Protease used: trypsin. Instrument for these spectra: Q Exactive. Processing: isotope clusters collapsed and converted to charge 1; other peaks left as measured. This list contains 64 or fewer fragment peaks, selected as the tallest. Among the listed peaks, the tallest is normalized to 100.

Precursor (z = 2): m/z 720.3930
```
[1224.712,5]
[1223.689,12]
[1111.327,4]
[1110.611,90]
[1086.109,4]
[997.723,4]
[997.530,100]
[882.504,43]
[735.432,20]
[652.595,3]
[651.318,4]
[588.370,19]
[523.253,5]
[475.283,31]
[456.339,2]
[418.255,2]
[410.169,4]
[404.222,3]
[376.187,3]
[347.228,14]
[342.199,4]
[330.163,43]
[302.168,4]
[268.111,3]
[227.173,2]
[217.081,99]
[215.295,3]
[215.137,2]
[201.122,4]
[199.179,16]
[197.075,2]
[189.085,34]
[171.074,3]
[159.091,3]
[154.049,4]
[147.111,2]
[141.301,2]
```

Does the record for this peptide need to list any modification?
No, nothing to report.

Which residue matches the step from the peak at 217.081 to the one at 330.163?
The gap comes to 113.082. The residue that fits is leucine or isoleucine (L/I), residue mass 113.084.

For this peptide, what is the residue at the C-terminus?
Lysine (K)

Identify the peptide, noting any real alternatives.
SEIIDFFLGASLK
P(correct): 0.99

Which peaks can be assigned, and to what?
y1 147.111, a2 189.085, II-CO internal 199.179, SL internal 201.122, b2 217.081, II internal 227.173, a3 302.168, b3 330.163, IID internal 342.199, y3 347.228, IDF internal 376.187, DFF internal 410.169, y5 475.283, IDFF internal 523.253, y6 588.370, y7 735.432, y8 882.504, y9 997.530, y10 1110.611, y11 1223.689